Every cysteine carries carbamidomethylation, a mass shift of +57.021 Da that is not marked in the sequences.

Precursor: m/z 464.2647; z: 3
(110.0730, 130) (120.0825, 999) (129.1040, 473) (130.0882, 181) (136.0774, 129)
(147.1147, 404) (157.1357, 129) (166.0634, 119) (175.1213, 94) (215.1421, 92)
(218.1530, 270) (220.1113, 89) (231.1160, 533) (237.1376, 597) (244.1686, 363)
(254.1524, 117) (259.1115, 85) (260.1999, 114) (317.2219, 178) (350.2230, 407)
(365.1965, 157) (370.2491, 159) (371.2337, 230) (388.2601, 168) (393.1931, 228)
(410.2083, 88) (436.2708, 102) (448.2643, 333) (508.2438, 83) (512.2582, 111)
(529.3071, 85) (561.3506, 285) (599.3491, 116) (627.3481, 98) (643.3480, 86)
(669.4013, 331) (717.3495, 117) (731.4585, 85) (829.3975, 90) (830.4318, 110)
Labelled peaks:
129.1040	y1-H2O
130.0882	y1-NH3
147.1147	y1
218.1530	y2
317.2219	y3
371.2337	int(SGLL)
448.2643	y4
561.3506	y5
717.3495	b7
731.4585	y7
830.4318	b8
What it could be:
1. IDKDTSGLLMVAK (confidence 0.99)
Chemical formula: C60H107N15O20S
Precursor error: +13.3 ppm
Bond coverage: 7 of 12
Observed mass: 1389.772 Da
Residues the ladder does not order: I1-S6

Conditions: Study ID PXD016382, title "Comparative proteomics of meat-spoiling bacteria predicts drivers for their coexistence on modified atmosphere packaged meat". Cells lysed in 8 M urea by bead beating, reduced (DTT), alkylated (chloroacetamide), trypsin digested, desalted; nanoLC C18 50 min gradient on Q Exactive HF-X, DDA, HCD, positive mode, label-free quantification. Conditions of this sample: material: bacterial cells; medium: meat simulation medium; time: exponential growth phase. Peptides were produced with trypsin as the protease. Instrument: Q Exactive HF-X; fragmentation: HCD.